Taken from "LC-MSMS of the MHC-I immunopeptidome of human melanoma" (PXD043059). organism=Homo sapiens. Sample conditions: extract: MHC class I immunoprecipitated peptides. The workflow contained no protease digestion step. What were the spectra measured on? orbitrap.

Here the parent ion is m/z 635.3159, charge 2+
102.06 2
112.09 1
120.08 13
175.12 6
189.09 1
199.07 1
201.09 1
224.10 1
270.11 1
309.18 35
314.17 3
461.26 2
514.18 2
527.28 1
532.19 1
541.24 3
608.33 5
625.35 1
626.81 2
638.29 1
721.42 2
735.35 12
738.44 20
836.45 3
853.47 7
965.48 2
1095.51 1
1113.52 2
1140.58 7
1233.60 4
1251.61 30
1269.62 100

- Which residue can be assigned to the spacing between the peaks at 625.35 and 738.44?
  The spacing comes out at 113.09. That corresponds to leucine or isoleucine (L/I), residue mass 113.08.

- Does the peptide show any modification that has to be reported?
  No, there is none to report.

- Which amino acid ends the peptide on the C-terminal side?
  R (arginine).

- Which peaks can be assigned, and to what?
  175.12 -> y1 +R; 625.35 -> y4 +FFR; 738.44 -> y5 +I; 853.47 -> y6 +D; 527.28 -> y8 2+ +AE; 1140.58 -> y9 +S; 532.19 -> b5; 1095.51 -> b9; 461.26 -> y3-NH3; 608.33 -> y4-NH3; 721.42 -> y5-NH3; 836.45 -> y6-NH3; 965.48 -> y7-NH3; 199.07 -> b2-H2O; 270.11 -> b3-H2O; 514.18 -> b5-H2O; 102.06 -> a1; 189.09 -> a2; 626.81 -> p-NH3 2+; 1269.62 -> p; 112.09 -> immonium R-NH3; 120.08 -> immonium F

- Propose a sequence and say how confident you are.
  1. ESAEDIFFRR | 99%

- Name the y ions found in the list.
  y1, y4, y5, y6, y8 and y9.

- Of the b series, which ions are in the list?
  b5 and b9.

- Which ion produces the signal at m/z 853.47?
  Ion y6 is the peak at m/z 853.47: the last 6 residues (DIFFRR), charge 1+.

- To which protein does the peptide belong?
  Splicing factor Cactin (CACTIN, Q8WUQ7), residues 600 to 609.